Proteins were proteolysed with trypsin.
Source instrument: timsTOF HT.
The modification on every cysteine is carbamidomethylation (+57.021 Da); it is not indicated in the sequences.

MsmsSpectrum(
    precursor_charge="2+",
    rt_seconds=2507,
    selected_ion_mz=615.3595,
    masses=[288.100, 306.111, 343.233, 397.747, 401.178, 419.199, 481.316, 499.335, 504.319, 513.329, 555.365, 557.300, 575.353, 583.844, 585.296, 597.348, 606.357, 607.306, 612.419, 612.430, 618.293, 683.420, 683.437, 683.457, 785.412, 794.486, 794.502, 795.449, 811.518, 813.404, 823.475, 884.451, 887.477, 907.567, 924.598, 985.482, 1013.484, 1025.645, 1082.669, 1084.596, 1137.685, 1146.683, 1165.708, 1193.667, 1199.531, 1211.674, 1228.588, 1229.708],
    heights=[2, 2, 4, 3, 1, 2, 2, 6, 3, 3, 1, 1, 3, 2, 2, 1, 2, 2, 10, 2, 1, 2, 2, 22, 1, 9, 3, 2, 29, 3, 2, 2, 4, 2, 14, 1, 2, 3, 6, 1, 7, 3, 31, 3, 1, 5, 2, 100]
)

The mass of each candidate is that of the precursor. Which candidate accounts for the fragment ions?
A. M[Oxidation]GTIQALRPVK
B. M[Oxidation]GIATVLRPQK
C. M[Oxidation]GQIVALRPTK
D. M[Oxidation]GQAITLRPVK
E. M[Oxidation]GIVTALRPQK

A fits best.

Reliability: 99%
Labelled peaks:
b(3)-H2O 288.100
b(3) 306.111
y(3) 343.233
y(7)-NH3^2 397.747
b(4) 419.199
y(4) 499.335
y(9)-H2O^2 504.319
y(9)^2 513.329
parent-H2O^2 606.357
y(5) 612.419
b(6) 618.293
y(6) 683.457
y(7)-NH3 794.486
y(7) 811.518
b(8)-CH4SO 823.475
b(8) 887.477
y(8)-NH3 907.567
y(8) 924.598
y(9) 1025.645
y(10) 1082.669
parent 1229.708